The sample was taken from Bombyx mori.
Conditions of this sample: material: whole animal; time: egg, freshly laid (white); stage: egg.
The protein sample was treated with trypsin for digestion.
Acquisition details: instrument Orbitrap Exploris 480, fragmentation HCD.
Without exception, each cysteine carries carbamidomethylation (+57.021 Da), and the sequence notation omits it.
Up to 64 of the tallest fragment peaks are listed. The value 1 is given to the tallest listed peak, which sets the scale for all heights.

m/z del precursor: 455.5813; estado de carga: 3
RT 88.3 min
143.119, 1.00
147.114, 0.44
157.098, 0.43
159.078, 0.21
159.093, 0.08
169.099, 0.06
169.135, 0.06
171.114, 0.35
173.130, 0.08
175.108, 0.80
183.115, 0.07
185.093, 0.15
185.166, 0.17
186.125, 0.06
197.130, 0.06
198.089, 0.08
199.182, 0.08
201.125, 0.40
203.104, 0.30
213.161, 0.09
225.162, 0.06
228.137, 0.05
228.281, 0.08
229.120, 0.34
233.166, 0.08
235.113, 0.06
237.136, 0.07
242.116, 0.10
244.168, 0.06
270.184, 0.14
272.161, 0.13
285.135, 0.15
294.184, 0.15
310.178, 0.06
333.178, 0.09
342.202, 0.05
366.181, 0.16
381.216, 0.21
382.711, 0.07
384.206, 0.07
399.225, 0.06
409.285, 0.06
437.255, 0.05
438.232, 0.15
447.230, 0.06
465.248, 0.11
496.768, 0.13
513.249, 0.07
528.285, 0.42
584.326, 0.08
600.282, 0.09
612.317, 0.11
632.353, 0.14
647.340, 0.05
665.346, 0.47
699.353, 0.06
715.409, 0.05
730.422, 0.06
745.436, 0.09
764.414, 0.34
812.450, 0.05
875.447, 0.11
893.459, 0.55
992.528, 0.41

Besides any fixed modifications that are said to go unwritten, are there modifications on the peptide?
No, there is none to report.

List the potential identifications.
1. TTGIVEVHFSFK - 99%

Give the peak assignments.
{"143.119": "int. GI-28", "147.114": "y1", "159.078": "int. TG", "171.114": "int. GI", "175.108": "a2", "185.093": "b2-18", "185.166": "int. IV-28", "201.125": "int. VE-28", "203.104": "b2", "213.161": "int. IV", "229.120": "int. VE", "237.136": "int. VH", "242.116": "b3-18", "270.184": "int. GIV", "272.161": "int. TGI", "285.135": "int. HF", "294.184": "y2", "333.178": "y5(2+)", "342.202": "int. IVE", "366.181": "int. EVH", "381.216": "y3", "382.711": "y6(2+)", "384.206": "int. VHF", "399.225": "int. GIVE", "438.232": "y7-18(2+)", "447.230": "y7(2+)", "465.248": "int. VEVH", "496.768": "y8(2+)", "513.249": "int. EVHF", "528.285": "y4", "647.340": "y5-18", "665.346": "y5", "764.414": "y6", "875.447": "y7-18", "893.459": "y7", "992.528": "y8"}